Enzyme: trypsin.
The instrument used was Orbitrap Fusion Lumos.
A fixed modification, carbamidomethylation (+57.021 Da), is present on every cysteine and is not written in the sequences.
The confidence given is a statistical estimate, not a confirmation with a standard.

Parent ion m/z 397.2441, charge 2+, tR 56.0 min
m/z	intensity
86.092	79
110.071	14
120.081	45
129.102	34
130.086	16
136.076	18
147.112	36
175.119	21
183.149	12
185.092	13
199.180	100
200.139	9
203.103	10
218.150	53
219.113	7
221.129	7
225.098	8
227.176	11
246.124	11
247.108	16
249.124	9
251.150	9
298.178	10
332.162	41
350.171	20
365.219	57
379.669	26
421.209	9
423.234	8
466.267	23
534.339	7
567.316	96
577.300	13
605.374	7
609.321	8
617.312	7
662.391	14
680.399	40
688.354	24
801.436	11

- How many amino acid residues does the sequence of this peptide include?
  Number of residues: 7.

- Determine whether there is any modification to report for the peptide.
  Nope.

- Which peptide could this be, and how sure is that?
  LLTTFAK
Reliability: confident, 99%
Alternative assignments: none

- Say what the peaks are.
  [(199.180, "a2"), (567.316, "y5"), (365.219, "y3"), (218.150, "y2"), (120.081, "F immonium"), (332.162, "internal-TTF-H2O"), (680.399, "y6"), (147.112, "y1"), (129.102, "y1-H2O"), (466.267, "y4"), (350.171, "internal-TTF"), (130.086, "y1-NH3"), (662.391, "y6-H2O"), (185.092, "internal-TT-H2O"), (227.176, "b2"), (203.103, "internal-TT"), (249.124, "internal-TF"), (421.209, "internal-TTFA"), (200.139, "y2-H2O"), (221.129, "internal-TF-CO"), (219.113, "internal-FA")]
Probably mixed in: QYPLAGHTFR, charge 3, m/z 397.21; its peaks: y1 175.119, y3 423.234, y5 617.312, y6 688.354, y7 801.436